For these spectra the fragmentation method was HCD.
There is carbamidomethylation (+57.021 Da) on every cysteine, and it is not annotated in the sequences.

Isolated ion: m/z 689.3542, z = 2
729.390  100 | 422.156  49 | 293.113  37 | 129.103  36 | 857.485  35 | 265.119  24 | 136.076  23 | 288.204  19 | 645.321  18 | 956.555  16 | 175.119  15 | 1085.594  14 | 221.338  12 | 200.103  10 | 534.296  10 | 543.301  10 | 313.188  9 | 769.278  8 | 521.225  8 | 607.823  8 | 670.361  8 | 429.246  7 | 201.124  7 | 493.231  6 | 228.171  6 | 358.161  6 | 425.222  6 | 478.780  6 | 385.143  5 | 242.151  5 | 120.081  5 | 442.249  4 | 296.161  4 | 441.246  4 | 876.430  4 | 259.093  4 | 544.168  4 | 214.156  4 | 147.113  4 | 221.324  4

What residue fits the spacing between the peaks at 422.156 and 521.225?
The distance between the peaks is 99.069, which fits the residue mass of valine (V), 99.068.

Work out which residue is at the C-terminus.
Arginine, symbol R.

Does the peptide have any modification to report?
No modifications to list.

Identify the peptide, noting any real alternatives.
- YEEVKPNLTER (very high)

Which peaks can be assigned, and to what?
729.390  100 y6 | 422.156  49 b3 | 293.113  37 b2 | 129.103  36 ? | 857.485  35 y7 | 265.119  24 a2 | 136.076  23 imm Y | 288.204  19 ? | 645.321  18 ? | 956.555  16 y8 | 175.119  15 y1 | 1085.594  14 y9 | 221.338  12 ? | 200.103  10 ? | 534.296  10 y9-H2O++ | 543.301  10 y9++ | 313.188  9 ? | 769.278  8 ? | 521.225  8 b4 | 607.823  8 y10++ | 670.361  8 ? | 429.246  7 y7++ | 201.124  7 ? | 493.231  6 a4 | 228.171  6 internal VK | 358.161  6 internal EEV | 425.222  6 ? | 478.780  6 y8++ | 385.143  5 ? | 242.151  5 ? | 120.081  5 ? | 442.249  4 ? | 296.161  4 ? | 441.246  4 ? | 876.430  4 ? | 259.093  4 internal EE | 544.168  4 ? | 214.156  4 ? | 147.113  4 ? | 221.324  4 ?

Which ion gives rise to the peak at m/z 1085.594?
It is y9 at m/z 1085.594: the last 9 residues (EVKPNLTER), charge 1+.

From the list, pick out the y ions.
y1, y6, y7, y8, y9 and y10.